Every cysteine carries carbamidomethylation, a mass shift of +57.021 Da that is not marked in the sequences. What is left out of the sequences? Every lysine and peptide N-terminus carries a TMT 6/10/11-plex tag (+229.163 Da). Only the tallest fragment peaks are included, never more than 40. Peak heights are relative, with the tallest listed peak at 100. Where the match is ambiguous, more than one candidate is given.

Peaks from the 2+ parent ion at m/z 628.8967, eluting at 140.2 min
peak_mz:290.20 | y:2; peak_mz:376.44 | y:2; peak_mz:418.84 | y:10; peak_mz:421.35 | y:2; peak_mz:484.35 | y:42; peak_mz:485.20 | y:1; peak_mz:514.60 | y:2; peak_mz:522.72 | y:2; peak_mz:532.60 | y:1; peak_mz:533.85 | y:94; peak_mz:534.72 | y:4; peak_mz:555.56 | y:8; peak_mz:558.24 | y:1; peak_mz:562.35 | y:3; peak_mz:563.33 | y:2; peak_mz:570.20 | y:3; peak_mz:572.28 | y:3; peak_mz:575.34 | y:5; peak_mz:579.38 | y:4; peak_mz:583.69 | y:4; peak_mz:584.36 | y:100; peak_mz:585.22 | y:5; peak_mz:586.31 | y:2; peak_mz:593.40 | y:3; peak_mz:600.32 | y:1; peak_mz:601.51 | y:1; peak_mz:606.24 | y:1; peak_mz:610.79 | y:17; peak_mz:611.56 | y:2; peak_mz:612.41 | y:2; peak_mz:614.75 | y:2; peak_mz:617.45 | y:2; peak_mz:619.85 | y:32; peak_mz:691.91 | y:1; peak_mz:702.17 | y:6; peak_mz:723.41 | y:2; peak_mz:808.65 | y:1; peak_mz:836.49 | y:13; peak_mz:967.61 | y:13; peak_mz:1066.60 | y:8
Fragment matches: 421.35 [y4], 533.85 [y5], 702.17 [y7], 555.56 [b3], 723.41 [b5], 836.49 [b6], 967.61 [b7], 1066.60 [b8], 619.85 [precursor-H2O++], 534.72 [y5 iso1]
Candidates, best first:
1. ILVPALMVTA (very strong)
Modifications: only the fixed ones | Mass error: +0.9 ppm | Intensity explained: 45% | Bond coverage: 5 of 9 | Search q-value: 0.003 | Neutral mass: 1255.779 Da | Order taken from the database: I1-V3, P4-A5, T9-A10

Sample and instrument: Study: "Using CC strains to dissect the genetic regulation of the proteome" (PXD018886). Material from Mus musculus was analysed. Sample conditions: material: liver; strain: Collaborative Cross inbred strains (mixed); mixed: 10 Collaborative Cross mice of both sexes plus pooled reference channel. Proteolysis was carried out with trypsin. Fragmentation was carried out by CID, with Orbitrap Fusion Lumos as the instrument. Fragments were measured at unit resolution, so match them within 0.5 m/z.